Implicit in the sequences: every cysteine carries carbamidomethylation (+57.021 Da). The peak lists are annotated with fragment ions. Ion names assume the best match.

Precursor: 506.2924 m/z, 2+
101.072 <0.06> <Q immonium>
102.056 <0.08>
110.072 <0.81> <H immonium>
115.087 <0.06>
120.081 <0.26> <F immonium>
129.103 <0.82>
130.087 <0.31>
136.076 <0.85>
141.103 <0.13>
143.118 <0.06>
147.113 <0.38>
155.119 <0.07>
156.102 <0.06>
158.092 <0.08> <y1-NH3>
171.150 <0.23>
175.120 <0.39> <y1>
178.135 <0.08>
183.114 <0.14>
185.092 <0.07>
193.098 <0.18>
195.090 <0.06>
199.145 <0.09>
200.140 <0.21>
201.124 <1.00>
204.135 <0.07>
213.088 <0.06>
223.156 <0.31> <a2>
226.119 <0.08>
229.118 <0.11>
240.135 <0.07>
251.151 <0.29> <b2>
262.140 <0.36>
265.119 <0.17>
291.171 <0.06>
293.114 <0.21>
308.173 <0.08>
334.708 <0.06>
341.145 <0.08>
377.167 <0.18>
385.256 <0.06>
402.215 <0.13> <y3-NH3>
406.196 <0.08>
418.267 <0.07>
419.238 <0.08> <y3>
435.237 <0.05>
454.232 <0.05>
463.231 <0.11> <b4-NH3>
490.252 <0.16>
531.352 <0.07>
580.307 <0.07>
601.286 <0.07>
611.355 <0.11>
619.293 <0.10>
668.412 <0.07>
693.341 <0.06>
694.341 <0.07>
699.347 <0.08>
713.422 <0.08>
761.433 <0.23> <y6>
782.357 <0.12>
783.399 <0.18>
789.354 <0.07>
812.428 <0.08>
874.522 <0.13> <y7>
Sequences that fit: {"HLTQIPFR": "98%"}
Mods: none | Chemical formula: C47H74N14O11 | Calculated mass: 1010.5661 Da | Explained intensity: 26% | Bonds covered: 4 of 7 | Residues the ladder does not order: T3-I5, P6-F7

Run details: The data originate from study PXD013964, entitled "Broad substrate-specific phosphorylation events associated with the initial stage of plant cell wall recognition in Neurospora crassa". Organism of origin: Neurospora crassa. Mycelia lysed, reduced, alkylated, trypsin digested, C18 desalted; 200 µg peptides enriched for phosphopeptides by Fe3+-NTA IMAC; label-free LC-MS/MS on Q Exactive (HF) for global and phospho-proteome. Experimental condition: strain: FGSC 2489; genotype: wild type; medium: Vogel's salts, pre-grown on 2% sucrose; treatment: D-xylose; dose: 2 mM; time: 2 minute. The peptides result from digestion with trypsin.